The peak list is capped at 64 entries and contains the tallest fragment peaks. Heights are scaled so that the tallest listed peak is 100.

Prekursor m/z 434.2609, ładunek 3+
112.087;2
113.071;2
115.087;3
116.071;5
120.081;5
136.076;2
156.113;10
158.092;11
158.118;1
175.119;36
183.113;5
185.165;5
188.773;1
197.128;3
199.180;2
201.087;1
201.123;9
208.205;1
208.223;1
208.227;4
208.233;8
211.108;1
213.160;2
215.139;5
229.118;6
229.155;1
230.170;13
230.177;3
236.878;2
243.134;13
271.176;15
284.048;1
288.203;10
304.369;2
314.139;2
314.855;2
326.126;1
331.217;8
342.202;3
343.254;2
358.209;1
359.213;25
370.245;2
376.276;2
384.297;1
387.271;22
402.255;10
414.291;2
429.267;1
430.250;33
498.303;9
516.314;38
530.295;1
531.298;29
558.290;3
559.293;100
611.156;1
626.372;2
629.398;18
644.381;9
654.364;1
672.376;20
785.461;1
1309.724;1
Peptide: [TMT6plex]-EAEILEVLR
Confidence in the match: very strong
Mods: a TMT 6/10/11-plex tag on the N-terminus; Elemental formula: C55[13C]4H102N13[15N]O18; Monoisotopic mass: 1299.7601 Da; Precursor error: +0.6 ppm; Intensity explained: 84%; Backbone bonds with an ion: 8 of 8; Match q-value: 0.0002; Protein match: Oxygen-dependent coproporphyrinogen-III oxidase, mitochondrial (CPOX, P36551); Residues: 439-447; Protein's organism: Homo sapiens
Labelled peaks: 175.119 = y1 | 288.203 = y2 | 387.271 = y3 | 516.314 = y4 | 629.398 = y5 | 359.213 = b1 | 430.250 = b2 | 559.293 = b3 | 672.376 = b4 | 785.461 = b5 | 158.092 = y1-NH3 | 271.176 = y2-NH3 | 370.245 = y3-NH3 | 498.303 = y4-H2O | 654.364 = b4-H2O | 331.217 = a1 | 402.255 = a2 | 531.298 = a3 | 644.381 = a4 | 185.165 = int(VL-CO) | 201.087 = int(AE) | 201.123 = int(EV-CO) | 211.108 = int(EV-H2O) | 213.160 = int(VL) | 215.139 = int(EI-CO) | 229.118 = int(EV) | 243.134 = int(EI) | 342.202 = int(LEV) | 112.087 = imm R-NH3 | 230.170 = intact tag

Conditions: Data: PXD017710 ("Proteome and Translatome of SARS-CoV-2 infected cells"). The origin of the sample is Homo sapiens. Conditions of this sample: run type: fraction series; material: cells; fraction: 3. Cleavage enzyme: trypsin. Acquisition: HCD on Q Exactive HF.